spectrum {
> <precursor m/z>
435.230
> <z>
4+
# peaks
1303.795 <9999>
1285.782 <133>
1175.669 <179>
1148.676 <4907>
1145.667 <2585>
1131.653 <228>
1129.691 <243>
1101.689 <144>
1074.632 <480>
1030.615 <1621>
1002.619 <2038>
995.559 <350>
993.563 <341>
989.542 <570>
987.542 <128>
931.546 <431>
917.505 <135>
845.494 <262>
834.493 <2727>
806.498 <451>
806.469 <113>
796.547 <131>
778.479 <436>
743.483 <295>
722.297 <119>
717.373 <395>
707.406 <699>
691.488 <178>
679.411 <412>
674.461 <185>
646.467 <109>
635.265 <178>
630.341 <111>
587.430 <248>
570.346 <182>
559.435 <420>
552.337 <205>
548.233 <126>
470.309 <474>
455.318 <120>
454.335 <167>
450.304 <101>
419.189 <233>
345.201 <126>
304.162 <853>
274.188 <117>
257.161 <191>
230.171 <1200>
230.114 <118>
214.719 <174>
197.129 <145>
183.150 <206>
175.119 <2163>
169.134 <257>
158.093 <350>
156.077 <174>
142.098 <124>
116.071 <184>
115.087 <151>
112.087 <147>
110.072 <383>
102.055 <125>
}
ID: K[TMT6plex]PDHVPISSEDER
Match confidence: 0.85
Also possible: [TMT6plex]-KPDHVPISSEDER (prob. 0.05)
These differ only in where the modification sits.
Mods: a TMT 6/10/11-plex tag on K1 | Formula: C71[13C]4H121N20[15N]O26 | Calculated mass: 1736.8896 Da | Bonds covered: 10 of 12 | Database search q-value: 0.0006 | Protein match: Ubiquitin-like modifier-activating enzyme 6 (UBA6, A0AVT1) | Location: 810-822 | Observed mass: 1736.891 Da
Fragment matches (best match):
  175.119 y1
  230.171 intact tag
  304.162 y2
  707.406 b4
  778.479 a5
  679.411 a4
  110.072 imm H
  158.093 y1-NH3
  419.189 y3
  552.337 b3-H2O
  570.346 b3
  635.265 y5
  112.087 imm R-NH3
  548.233 y4
  345.201 b4-H2O++
  102.055 imm E
  455.318 b2
  722.297 y6
  806.469 b5

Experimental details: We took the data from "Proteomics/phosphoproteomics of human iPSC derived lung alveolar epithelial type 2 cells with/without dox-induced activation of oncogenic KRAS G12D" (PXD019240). The sample material stems from Homo sapiens. The sample: strain: iPSC line with NKX2-1 GFP and SFTPC tdTomato reporters; material: iPSC-derived alveolar epithelial type 2 cells; genotype: doxycycline-inducible KRAS G12D in AAVS1; extract: whole proteome; tmt mix: doxycycline vs vehicle. Cleaved with trypsin. Which instrument? Q Exactive HF-X. Charge deconvolution was applied to those fragments whose charge was readable.